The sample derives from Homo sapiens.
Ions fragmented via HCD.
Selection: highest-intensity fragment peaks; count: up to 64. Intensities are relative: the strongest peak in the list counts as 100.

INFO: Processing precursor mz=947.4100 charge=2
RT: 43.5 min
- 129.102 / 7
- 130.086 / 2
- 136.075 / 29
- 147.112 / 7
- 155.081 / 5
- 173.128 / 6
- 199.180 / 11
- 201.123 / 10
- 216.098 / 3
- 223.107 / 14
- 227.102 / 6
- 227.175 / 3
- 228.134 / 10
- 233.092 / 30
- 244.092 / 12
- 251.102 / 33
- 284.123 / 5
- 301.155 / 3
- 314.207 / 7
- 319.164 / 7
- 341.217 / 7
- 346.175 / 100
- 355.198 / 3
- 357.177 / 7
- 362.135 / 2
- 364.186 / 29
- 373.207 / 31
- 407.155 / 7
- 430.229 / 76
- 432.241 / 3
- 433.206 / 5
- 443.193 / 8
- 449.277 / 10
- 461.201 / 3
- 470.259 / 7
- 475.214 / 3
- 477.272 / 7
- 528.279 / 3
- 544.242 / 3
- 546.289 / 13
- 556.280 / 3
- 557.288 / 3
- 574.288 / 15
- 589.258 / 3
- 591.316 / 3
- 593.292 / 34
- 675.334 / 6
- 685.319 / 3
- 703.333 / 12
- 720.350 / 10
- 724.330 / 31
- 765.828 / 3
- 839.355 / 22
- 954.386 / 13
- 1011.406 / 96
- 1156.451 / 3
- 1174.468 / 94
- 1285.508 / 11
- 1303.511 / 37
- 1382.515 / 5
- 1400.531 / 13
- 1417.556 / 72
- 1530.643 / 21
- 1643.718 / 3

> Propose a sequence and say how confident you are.
YSLLNEYGDDMYGPEK
Estimated probability: 99%

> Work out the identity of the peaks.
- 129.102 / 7 y1-H2O
- 130.086 / 2 y1-NH3
- 136.075 / 29 imm Y
- 147.112 / 7 y1
- 155.081 / 5 internal GP
- 173.128 / 6 internal SL-CO
- 199.180 / 11 internal LL-CO
- 201.123 / 10 internal SL
- 216.098 / 3 internal NE-CO
- 223.107 / 14 a2
- 227.102 / 6 internal PE
- 227.175 / 3 internal LL
- 228.134 / 10 internal LN
- 233.092 / 30 b2-H2O
- 244.092 / 12 internal NE
- 251.102 / 33 b2
- 284.123 / 5 internal GPE
- 301.155 / 3 unknown
- 314.207 / 7 internal SLL
- 319.164 / 7 unknown
- 341.217 / 7 internal LLN
- 346.175 / 100 b3-H2O
- 355.198 / 3 y3-H2O
- 357.177 / 7 internal LNE
- 362.135 / 2 unknown
- 364.186 / 29 b3
- 373.207 / 31 y3
- 407.155 / 7 internal NEY
- 430.229 / 76 y4
- 432.241 / 3 unknown
- 433.206 / 5 unknown
- 443.193 / 8 unknown
- 449.277 / 10 a4
- 461.201 / 3 unknown
- 470.259 / 7 internal LLNE
- 475.214 / 3 unknown
- 477.272 / 7 b4
- 528.279 / 3 unknown
- 544.242 / 3 unknown
- 546.289 / 13 unknown
- 556.280 / 3 unknown
- 557.288 / 3 unknown
- 574.288 / 15 b5-NH3
- 589.258 / 3 unknown
- 591.316 / 3 b5
- 593.292 / 34 y5
- 675.334 / 6 unknown
- 685.319 / 3 unknown
- 703.333 / 12 b6-NH3
- 720.350 / 10 b6
- 724.330 / 31 y6
- 765.828 / 3 y13²⁺
- 839.355 / 22 y7
- 954.386 / 13 y8
- 1011.406 / 96 y9
- 1156.451 / 3 y10-H2O
- 1174.468 / 94 y10
- 1285.508 / 11 y11-H2O
- 1303.511 / 37 y11
- 1382.515 / 5 unknown
- 1400.531 / 13 y12-NH3
- 1417.556 / 72 y12
- 1530.643 / 21 y13
- 1643.718 / 3 y14

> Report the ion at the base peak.
That's b3-H2O at m/z 346.175, in other words the first 3 residues (YSL), charge 1+ after loss of water.

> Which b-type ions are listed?
b2, b3, b4, b5 and b6.

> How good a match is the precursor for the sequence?
m/z calculated: 947.4142. Resulting error: -4.4 ppm.